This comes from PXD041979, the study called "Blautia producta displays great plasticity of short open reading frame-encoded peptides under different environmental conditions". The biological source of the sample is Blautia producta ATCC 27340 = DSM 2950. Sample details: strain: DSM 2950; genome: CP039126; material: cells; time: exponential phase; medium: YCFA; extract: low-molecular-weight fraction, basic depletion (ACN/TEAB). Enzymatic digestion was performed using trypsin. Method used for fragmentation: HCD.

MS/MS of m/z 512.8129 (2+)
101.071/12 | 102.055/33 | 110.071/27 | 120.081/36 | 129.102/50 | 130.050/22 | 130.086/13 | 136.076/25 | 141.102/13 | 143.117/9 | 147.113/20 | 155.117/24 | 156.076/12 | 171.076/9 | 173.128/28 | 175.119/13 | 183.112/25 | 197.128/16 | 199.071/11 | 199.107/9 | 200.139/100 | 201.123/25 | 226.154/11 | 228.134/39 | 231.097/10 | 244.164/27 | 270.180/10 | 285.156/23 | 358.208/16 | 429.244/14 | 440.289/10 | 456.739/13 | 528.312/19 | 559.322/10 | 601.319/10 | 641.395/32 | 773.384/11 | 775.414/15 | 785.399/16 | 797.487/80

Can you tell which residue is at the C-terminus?
Lysine (K)

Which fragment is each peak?
129.102 -> y1-H2O, 130.086 -> y1-NH3, 147.113 -> y1, 200.139 -> a2, 226.154 -> y2-H2O, 228.134 -> b2, 244.164 -> y2, 270.180 -> int(IGV), 285.156 -> b3, 358.208 -> y3, 429.244 -> y4, 528.312 -> y5, 641.395 -> y6, 797.487 -> y8

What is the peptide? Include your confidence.
NIGVIVANPK
Confidence: secure, 99%